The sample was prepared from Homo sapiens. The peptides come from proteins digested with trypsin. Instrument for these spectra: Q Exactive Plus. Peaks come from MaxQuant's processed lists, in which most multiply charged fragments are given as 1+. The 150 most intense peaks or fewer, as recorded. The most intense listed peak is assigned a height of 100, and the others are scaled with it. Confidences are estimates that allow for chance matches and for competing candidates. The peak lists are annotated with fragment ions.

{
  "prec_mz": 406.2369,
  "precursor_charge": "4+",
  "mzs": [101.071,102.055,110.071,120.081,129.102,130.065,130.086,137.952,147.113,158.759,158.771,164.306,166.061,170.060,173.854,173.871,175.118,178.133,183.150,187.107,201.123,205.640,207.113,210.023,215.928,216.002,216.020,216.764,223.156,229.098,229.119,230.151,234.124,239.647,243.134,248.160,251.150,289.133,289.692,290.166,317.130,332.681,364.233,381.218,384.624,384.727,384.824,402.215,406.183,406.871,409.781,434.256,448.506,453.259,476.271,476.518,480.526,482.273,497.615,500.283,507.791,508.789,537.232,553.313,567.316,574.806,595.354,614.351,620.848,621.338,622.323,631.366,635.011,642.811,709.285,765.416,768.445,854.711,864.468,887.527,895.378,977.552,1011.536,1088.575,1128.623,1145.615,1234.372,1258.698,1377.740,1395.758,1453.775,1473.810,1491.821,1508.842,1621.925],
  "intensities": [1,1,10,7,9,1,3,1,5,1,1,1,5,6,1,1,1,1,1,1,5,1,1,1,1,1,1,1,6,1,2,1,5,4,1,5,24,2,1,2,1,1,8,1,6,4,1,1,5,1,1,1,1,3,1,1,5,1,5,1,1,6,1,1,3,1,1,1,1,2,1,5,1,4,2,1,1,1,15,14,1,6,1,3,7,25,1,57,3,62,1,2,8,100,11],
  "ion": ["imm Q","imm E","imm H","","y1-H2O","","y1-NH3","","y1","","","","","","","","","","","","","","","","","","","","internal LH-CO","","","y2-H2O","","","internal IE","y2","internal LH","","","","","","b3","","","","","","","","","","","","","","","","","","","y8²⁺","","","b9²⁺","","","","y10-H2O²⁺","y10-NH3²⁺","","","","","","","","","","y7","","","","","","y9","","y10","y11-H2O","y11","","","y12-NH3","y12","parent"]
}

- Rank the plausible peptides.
  LLHIEELRELQTK
Confidence: 99%

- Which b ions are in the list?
  b3 and b9.

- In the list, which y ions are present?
  y1, y2, y7, y8, y9, y10, y11 and y12.

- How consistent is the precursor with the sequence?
  The error is -0.9 ppm, given a calculated m/z of 406.2373.

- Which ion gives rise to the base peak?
  mz=1508.842; ion=y12; description=the last 12 residues (LHIEELRELQTK), charge 1+